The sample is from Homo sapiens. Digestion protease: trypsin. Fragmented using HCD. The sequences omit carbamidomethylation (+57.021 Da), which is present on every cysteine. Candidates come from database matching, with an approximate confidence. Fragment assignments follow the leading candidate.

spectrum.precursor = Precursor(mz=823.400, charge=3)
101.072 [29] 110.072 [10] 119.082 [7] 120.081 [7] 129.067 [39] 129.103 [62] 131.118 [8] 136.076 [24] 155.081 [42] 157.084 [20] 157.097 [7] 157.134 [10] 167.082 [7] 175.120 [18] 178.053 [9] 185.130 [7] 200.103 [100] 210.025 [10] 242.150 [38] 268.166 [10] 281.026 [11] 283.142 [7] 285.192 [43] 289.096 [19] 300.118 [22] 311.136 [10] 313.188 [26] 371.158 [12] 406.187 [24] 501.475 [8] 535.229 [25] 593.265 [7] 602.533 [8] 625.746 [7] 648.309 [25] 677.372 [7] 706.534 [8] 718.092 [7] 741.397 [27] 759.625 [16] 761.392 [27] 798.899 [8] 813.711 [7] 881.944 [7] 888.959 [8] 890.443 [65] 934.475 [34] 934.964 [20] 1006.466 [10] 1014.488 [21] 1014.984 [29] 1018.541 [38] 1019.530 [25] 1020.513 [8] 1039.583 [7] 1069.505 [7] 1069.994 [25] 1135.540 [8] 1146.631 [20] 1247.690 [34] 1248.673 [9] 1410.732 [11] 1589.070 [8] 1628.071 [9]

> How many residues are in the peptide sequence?
The peptide is 22 residues long.

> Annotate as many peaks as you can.
y1 +R (175.120) | y3 +CA (406.187) | y4 +E (535.229) | y5 +I (648.309) | y6 +L (761.392) | y7 +E (890.443) | y8 +K (1018.541) | y9 +K (1146.631) | y10 +T (1247.690) | y11 +Y (1410.732) | y12^2+ +A (741.397) | y13^2+ +D (798.899) | y16^2+ +SPS (934.475) | y17^2+ +C (1014.488) | b2 +AG (129.067) | b3 +A (200.103) | b4 +L (313.188) | y15-H2O^2+ (881.944) | y18-H2O^2+ (1069.505) | y18-NH3^2+ (1069.994) | a2 (101.072) | a4 (285.192) | internal AL-CO (157.134) | internal AL (185.130) | internal LQ (242.150) | internal QC (289.096) | internal PSD (300.118) | internal PSDA (371.158) | immonium Y (136.076) | y17^2+ 13C (1014.984)

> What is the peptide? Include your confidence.
AGALQCSPSDAYTKKELIECAR [99%]

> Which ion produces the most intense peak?
The ion b3 accounts for m/z 200.103: the first 3 residues (AGA), charge 1+.